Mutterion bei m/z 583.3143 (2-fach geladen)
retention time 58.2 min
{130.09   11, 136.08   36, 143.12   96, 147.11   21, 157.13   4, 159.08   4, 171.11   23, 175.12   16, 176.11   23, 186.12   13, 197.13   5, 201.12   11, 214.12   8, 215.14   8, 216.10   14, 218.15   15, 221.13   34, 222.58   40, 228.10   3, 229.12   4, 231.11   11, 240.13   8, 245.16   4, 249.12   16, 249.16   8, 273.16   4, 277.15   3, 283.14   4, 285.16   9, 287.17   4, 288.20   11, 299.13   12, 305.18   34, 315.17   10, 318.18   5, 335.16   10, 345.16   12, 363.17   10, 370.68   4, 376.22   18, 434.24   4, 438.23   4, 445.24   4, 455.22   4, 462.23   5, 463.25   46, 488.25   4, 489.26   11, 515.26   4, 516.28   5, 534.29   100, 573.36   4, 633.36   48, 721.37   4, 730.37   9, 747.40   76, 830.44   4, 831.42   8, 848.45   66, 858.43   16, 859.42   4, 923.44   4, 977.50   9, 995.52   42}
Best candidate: GIFTNVASASAK
Posterior probability: 99%
Modifications: none
Molecular formula: C51H84N14O17
Theoretical neutral mass: 1164.6139 Da
Mass error: +0.1 ppm
Explained intensity: 76%
Bond coverage: 10 of 11
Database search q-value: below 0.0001
Organism: Cajanus cajan
Fragment matches: y(1)-NH3 = 130.09, a(2) = 143.12, y(1) = 147.11, int AS = 159.08, b(2) = 171.11, int NV-CO = 186.12, y(2)-NH3 = 201.12, int NV = 214.12, int TN = 216.10, y(2) = 218.15, int FT-CO = 221.13, int FT-H2O = 231.11, int FT = 249.12, int NVA = 285.16, y(3)-H2O = 287.17, y(3) = 305.18, int TNV = 315.17, b(3) = 318.18, int FTN-H2O = 345.16, int FTN = 363.17, y(4) = 376.22, y(5)-H2O = 445.24, int FTNV = 462.23, y(5) = 463.25, y(10)-H2O²⁺ = 489.26, b(5)-H2O = 515.26, y(6)-H2O = 516.28, y(6) = 534.29, y(7) = 633.36, y(8)-NH3 = 730.37, y(8) = 747.40, y(9)-H2O = 830.44, y(9)-NH3 = 831.42, y(9) = 848.45, y(10)-H2O = 977.50, y(10) = 995.52

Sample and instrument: The biological material was derived from Cajanus cajan. Sample conditions: material: leaf. Proteolysis: trypsin. MS/MS acquired on Q Exactive HF.